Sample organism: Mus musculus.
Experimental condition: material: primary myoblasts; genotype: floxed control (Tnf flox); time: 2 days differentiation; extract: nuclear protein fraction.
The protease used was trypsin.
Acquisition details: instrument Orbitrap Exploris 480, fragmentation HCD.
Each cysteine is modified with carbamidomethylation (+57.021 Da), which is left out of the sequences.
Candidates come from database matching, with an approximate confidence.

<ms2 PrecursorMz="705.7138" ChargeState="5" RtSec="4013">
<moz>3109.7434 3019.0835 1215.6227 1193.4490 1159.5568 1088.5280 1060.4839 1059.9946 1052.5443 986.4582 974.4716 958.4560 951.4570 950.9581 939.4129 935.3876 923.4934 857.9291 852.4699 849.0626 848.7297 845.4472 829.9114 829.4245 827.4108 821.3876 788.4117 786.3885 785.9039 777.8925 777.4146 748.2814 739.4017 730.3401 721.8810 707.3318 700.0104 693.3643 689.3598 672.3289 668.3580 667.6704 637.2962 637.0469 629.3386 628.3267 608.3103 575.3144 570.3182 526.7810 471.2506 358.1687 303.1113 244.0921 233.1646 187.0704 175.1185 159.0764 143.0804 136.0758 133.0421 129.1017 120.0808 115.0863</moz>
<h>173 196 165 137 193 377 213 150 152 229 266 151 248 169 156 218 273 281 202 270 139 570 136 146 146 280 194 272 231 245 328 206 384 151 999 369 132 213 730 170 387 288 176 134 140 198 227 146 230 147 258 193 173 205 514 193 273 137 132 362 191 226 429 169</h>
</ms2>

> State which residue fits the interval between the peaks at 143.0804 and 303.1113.
The match is cysteine (C) with carbamidomethylation: gap 160.0309, residue mass 160.0306.

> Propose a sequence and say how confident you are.
AACEGPEEHQGAEEEGEGSQGGLYEAIAGHWIR (confident, 99%)

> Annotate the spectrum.
mz,ion
115.0863,a2
133.0421,immonium C(cam)
136.0758,immonium Y
143.0804,b2
175.1185,y1
244.0921,GEG internal
303.1113,b3
526.7810,y9(2+)
608.3103,y10(2+)
668.3580,y5
693.3643,y12(2+)
721.8810,y13(2+)
739.4017,y6
748.2814,b14(2+)
785.9039,y14(2+)
829.4245,y15(2+)
848.7297,y24(3+)
849.0626,y24(3+)+i
852.4699,y7
857.9291,y16(2+)
950.9581,y18(2+)
951.4570,y18(2+)+i
1052.5443,y9
1215.6227,y10

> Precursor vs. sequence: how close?
m/z calculated: 705.7140. Resulting error: -0.2 ppm.